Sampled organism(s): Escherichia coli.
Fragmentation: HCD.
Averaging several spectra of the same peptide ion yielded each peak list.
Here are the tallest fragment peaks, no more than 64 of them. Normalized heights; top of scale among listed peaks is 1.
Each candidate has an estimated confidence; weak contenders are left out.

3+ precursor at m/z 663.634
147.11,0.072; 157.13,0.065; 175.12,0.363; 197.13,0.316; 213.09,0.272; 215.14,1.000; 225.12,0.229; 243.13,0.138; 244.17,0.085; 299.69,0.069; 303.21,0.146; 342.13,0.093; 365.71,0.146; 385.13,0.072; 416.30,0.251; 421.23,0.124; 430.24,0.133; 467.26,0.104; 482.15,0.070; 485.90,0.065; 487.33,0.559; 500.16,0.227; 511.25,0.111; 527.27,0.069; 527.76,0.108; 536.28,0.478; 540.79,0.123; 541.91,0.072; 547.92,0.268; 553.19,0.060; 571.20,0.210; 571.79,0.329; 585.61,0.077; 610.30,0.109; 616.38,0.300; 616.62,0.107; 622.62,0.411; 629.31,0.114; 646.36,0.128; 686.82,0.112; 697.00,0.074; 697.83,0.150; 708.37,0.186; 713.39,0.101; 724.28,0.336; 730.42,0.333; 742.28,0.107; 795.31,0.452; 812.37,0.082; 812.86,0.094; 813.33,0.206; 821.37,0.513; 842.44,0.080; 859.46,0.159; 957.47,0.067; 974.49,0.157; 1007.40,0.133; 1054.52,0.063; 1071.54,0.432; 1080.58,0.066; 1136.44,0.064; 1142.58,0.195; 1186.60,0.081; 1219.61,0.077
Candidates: {"ELGEM[Carbamidomethyl]DDAPDENEALKR": "fair", "[Carbamidomethyl]-ELGEMDDAPDENEALKR": "speculative", "ELGE[Carbamidomethyl]MDDAPDENEALKR": "speculative"}
Source protein: Lon protease (lon, P0A9M0)
Protein's organism: Escherichia coli
Interpreted peaks for the leading candidate: {"y1": 175.12, "y2": 303.21, "y3": 416.30, "y4": 487.33, "y4++": 244.17, "y5": 616.38, "y6": 730.42, "y6++": 365.71, "y7": 859.46, "y7++": 430.24, "y8": 974.49, "y9": 1071.54, "y9++": 536.28, "y10": 1142.58, "y10++": 571.79, "y11++": 629.31, "y12++": 686.82, "b2": 243.13, "y5-H2O++": 299.69, "y6-NH3": 713.39, "y7-NH3": 842.44, "y7-H2O++": 421.23, "y8-NH3": 957.47, "y9-NH3": 1054.52, "y9-H2O++": 527.27, "y9-NH3++": 527.76, "b2-H2O": 225.12, "a2": 215.14, "internal-PD": 213.09, "internal-PDE": 342.13}